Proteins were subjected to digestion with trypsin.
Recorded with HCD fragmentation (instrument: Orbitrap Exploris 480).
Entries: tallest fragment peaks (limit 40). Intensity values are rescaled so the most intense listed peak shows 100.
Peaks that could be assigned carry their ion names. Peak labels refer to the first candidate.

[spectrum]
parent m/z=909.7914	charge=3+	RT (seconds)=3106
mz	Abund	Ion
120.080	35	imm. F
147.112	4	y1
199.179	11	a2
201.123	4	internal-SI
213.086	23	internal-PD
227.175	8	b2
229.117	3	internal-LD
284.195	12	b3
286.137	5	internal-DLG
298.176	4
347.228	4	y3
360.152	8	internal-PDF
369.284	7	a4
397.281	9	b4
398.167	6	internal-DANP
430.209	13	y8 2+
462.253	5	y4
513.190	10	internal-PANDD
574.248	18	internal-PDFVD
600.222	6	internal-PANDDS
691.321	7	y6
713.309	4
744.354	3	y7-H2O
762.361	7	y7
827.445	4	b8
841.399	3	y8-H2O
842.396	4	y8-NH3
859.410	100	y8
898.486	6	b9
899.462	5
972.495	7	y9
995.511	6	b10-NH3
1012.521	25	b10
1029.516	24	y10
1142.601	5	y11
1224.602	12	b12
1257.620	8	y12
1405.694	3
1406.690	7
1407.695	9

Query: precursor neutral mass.
Mass (neutral) 2726.352 Da, computed as (m/z − 1.00728) × 3.

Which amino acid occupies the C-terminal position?
Lysine, K.

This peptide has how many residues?
26 residues long.

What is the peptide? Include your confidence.
IIGILDSDANPDFVDLGIPANDDSIK (very high, 99%)

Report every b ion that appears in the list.
b2, b3, b4, b8, b9, b10 and b12.

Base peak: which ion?
Identity of m/z 859.410: y8 - the last 8 residues (PANDDSIK), charge 1+.

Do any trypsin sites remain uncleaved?
No missed sites.

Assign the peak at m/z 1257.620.
The peak at m/z 1257.620 is y12: the last 12 residues (DLGIPANDDSIK), charge 1+.